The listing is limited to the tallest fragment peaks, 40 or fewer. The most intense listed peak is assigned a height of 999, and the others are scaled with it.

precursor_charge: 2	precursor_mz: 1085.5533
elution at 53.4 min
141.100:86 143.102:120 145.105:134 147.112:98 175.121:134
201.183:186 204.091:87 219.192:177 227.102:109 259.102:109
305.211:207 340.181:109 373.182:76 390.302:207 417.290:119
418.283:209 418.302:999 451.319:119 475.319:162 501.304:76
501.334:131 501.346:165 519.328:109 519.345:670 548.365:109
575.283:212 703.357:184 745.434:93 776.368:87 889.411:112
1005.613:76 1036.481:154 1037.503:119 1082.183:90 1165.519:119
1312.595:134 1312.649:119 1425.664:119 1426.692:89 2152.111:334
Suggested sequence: (itraq8)-LTPELFEFWQGQQSR
ID confidence: 0.99
Modified residues: an iTRAQ 8-plex tag on the N-terminus
Calculated monoisotopic mass: 2169.1162 Da
Explained intensity: 56%
Neutral mass: 2169.092 Da
Order not shown by the fragments: P3-E4, G11-S14
Explained peaks: y1 at 175.12, internal PE at 227.10, cleaved tag at 305.21, internal PEL at 340.18, y3-NH3 at 373.18, a1 at 390.30, b1 at 418.30, b2-H2O at 501.33, b2 at 519.35, y5 at 575.28, y6 at 703.36, b4 at 745.43, y7 at 889.41, y8 at 1036.48, y9 at 1165.52, y10 at 1312.60, y11 at 1425.66

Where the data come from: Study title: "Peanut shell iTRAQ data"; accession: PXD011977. Taxon: Arachis hypogaea. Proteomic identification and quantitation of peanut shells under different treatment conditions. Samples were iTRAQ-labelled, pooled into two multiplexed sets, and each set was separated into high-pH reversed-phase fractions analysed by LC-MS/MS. Conditions of this sample: run type: fraction series; material: shell; extract: high-pH reversed-phase peptide fraction; itraq channels: mixed treatment conditions. The digesting enzyme was trypsin. Instrument for these spectra: TripleTOF 5600.